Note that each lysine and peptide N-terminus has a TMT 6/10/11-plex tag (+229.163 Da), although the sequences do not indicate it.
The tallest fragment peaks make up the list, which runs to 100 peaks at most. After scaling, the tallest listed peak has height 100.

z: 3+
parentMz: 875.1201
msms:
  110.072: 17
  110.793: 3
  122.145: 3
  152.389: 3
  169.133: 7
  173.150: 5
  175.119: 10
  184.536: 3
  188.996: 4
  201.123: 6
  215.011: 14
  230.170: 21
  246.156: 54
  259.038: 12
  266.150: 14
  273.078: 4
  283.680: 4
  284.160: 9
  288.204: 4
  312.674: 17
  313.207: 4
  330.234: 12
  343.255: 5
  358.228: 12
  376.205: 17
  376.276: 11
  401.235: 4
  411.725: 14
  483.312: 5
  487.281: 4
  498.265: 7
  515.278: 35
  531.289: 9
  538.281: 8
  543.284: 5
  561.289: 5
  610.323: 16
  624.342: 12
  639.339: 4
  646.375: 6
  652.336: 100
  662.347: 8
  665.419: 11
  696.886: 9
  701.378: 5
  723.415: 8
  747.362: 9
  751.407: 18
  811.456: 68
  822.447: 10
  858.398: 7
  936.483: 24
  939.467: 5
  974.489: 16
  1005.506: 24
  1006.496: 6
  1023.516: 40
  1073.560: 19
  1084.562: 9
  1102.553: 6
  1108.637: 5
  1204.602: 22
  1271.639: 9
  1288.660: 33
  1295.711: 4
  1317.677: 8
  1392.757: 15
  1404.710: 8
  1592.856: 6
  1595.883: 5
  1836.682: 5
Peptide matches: {"NGNHVANSPVSIMVVQSEIGDAR": "99%"}
Elemental formula: C107[13C]4H184N33[15N]O37S | Share of listed intensity explained: 65% | Bond coverage: 16 of 22 | Protein: Filamin B (FLNB, A0A8C0PEU4) | Protein's organism: Canis lupus | Neutral mass: 2622.338 Da
Fragment matches: Imm-H (110.072), y1 (175.119), int. SI (201.123), cleaved tag (230.170), y2 (246.156), y5++ (266.150), int. SPV (284.160), b5++ (376.205), b2 (401.235), b6++ (411.725), a3 (487.281), b3 (515.278), y5 (531.289), b10++ (610.323), a4 (624.342), b4 (652.336), b12-H2O++ (701.378), a5 (723.415), y7 (747.362), b5 (751.407), b6 (822.447), y8-NH3 (858.398), b7 (936.483), y9 (974.489), b8-H2O (1005.506), b8-NH3 (1006.496), b8 (1023.516), y10 (1073.560), b9-H2O (1102.553), y11 (1204.602), b11-H2O (1288.660), y12 (1317.677), y13 (1404.710)

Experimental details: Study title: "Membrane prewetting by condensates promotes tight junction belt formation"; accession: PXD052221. Source species: Canis lupus familiaris. Proteolytic enzyme: trypsin. Data acquired on Orbitrap Fusion Lumos.